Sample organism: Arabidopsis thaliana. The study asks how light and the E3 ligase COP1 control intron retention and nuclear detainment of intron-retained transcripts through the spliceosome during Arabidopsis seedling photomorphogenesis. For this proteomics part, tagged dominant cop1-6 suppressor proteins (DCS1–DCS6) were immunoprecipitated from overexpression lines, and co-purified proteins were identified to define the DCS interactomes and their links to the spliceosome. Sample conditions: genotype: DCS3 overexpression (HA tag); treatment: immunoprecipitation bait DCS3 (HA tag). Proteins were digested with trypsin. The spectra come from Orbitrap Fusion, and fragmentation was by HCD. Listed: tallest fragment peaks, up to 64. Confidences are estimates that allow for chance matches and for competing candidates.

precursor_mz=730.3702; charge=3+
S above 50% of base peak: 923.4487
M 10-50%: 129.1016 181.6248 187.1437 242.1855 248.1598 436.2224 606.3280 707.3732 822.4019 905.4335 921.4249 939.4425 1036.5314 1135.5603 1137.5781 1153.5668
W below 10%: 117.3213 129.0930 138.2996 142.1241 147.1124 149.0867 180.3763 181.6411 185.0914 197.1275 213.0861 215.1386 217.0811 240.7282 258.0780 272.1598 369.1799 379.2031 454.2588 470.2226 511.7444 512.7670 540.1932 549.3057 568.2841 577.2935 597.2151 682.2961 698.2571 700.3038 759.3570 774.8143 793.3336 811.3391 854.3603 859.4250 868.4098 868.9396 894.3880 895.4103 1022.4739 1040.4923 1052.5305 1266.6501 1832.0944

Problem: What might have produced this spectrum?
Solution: IKPDPDN[Deamidated]GTITITDTGIGMTK [highly likely]

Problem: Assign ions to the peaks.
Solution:
| m/z | ion |
|---|---|
| 147.1124 | y1 |
| 248.1598 | y2 |
| 379.2031 | y3 |
| 436.2224 | y4 |
| 549.3057 | y5 |
| 606.3280 | y6 |
| 707.3732 | y7 |
| 822.4019 | y8 |
| 923.4487 | y9 |
| 1036.5314 | y10 |
| 1137.5781 | y11 |
| 868.4098 | y17++ |
| 242.1855 | b2 |
| 454.2588 | b4 |
| 939.4425 | b9 |
| 470.2226 | b9++ |
| 1052.5305 | b10 |
| 1153.5668 | b11 |
| 577.2935 | b11++ |
| 1266.6501 | b12 |
| 129.1016 | y1-H2O |
| 905.4335 | y9-H2O |
| 859.4250 | y17-H2O++ |
| 921.4249 | b9-H2O |
| 1135.5603 | b11-H2O |
| 568.2841 | b11-H2O++ |
| 868.9396 | b17-NH3++ |
| 185.0914 | int. PD-CO |
| 187.1437 | int. TI-CO |
| 197.1275 | int. TI-H2O |
| 213.0861 | int. PD |
| 215.1386 | int. TI |
| 217.0811 | int. TD |
| 272.1598 | int. GTI |
| 540.1932 | int. PDPDN[Deamidated] |
| 597.2151 | int. PDPDN[Deamidated]G |

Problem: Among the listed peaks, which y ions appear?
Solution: y1, y2, y3, y4, y5, y6, y7, y8, y9, y10, y11 and y17.

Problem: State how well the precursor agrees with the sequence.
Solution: The error is -2.1 ppm relative to the theoretical m/z of 730.3717.

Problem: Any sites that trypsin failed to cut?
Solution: It has none.